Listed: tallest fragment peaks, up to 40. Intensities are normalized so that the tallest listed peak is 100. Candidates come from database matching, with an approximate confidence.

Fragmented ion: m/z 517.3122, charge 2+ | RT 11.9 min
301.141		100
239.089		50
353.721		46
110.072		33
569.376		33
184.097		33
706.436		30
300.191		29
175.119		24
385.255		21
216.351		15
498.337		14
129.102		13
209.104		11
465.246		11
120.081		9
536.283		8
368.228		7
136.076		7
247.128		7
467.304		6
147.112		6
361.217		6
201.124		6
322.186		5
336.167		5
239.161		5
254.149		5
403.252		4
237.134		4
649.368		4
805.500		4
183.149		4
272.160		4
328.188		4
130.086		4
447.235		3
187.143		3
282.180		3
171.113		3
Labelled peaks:
* 175.119 = y1 +R
* 385.255 = y3 +PL
* 498.337 = y4 +I
* 569.376 = y5 +A
* 706.436 = y6 +H
* 353.721 = y6 2+
* 805.500 = y7 +V
* 403.252 = y7 2+
* 328.188 = b2 +K[Succinyl]V
* 465.246 = b3 +H
* 536.283 = b4 +A
* 649.368 = b5 +I
* 368.228 = y3-NH3
* 447.235 = b3-H2O
* 201.124 = a1
* 300.191 = a2
* 209.104 = internal HA
* 237.134 = internal VH
* 282.180 = internal AIP
* 322.186 = internal HAI
* 110.072 = imm H
Best hit: K[Succinyl]VHAIPLR (confidence 90%)
Error: +1.8 ppm
Matched intensity: 52%
Neutral mass: 1032.610 Da

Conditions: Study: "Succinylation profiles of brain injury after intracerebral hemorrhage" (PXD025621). Sample species: Mus musculus. Brain tissue lysed in urea buffer with nicotinamide and trichostatin A, trypsin-digested, succinyllysine peptides enriched with antibody beads, C18 ZipTip desalting; EASY-nLC 1200 reverse-phase gradient, Q Exactive HF(-X) data-dependent HCD, label-free quantification. Proteolysis: trypsin. Acquisition: HCD on Q Exactive HF.